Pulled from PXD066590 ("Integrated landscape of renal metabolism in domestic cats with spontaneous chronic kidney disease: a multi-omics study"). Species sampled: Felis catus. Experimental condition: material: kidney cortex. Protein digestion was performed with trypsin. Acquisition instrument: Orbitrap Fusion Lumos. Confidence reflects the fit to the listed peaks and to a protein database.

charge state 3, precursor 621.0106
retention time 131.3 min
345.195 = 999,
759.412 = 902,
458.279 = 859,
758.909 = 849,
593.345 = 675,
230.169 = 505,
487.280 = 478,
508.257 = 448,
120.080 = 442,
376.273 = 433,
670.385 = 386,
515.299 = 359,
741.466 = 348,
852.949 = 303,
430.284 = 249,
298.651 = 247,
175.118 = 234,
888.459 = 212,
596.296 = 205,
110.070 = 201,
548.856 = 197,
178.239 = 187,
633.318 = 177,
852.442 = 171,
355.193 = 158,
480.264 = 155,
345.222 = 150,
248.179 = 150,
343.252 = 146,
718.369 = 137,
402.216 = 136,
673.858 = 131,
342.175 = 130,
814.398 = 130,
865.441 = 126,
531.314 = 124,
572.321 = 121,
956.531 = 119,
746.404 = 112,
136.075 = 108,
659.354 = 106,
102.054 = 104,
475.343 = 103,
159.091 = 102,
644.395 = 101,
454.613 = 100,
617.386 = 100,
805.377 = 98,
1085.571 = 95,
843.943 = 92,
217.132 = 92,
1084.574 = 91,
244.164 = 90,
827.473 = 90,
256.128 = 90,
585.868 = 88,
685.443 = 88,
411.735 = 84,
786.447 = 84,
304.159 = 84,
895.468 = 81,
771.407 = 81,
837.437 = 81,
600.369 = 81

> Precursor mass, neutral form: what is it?
1860.010 Da, i.e. (m/z − 1.00728) × 3.

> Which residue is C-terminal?
It is arginine (R).

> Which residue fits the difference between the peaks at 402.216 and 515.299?
Peak-to-peak difference 113.083; matches leucine or isoleucine (L/I), residue mass 113.084.

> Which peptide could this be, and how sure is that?
(+229.16)-N(+0.98)GIPFEFRPVELGR [firm, 99%]

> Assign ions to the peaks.
102.054 → imm. E
120.080 → imm. F
175.118 → y1
230.169 → whole tag
345.195 → b1
345.222 → y3
402.216 → b2
487.280 → y8^2
515.299 → b3
670.385 → y6
673.858 → y11^2
759.412 → b5
843.943 → b13^2
888.459 → b6
956.531 → y8-NH3
1084.574 → y9-H2O
1085.571 → y9-NH3

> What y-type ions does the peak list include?
y1, y3, y6, y8 and y11.